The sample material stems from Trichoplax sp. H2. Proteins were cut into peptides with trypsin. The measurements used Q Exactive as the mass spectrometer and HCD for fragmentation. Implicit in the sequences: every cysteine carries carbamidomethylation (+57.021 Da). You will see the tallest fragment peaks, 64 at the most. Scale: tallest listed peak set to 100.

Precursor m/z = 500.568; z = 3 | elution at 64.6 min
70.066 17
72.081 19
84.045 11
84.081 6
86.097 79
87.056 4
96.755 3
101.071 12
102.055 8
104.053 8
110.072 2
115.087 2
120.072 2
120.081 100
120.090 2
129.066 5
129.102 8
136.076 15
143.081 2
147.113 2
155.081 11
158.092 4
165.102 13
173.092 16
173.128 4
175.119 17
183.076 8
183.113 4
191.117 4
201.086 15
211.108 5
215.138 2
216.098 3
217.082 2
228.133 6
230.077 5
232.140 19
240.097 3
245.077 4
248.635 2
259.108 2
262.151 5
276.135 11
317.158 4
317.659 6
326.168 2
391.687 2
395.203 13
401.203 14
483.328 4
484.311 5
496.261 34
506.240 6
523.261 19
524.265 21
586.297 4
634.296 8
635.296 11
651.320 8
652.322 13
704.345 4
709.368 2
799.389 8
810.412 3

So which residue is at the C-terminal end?
R, arginine.

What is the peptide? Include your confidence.
INDESMTNVPHSR - very strong, 99%

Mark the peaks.
70.066: immonium P | 72.081: immonium V | 84.045: immonium E-H2O | 86.097: immonium L/I | 87.056: immonium N | 102.055: immonium E | 104.053: immonium M | 110.072: immonium H | 158.092: y1-NH3 | 175.119: y1 | 211.108: b2-NH3 | 228.133: b2 | 248.635: y4 2+ | 262.151: y2 | 496.261: y4 | 506.240: y9-NH3 2+ | 709.368: y6 | 810.412: y7

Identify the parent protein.
Leucine-rich repeat-containing protein 1 (TrispH2_005790, A0ACD6BAH4), residues 733 to 745.

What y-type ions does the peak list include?
y1, y2, y4, y6 and y7.

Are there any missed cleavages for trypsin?
Missed sites: 0.

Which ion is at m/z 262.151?
m/z 262.151 is assigned as y2, that is, the last 2 residues (SR), charge 1+.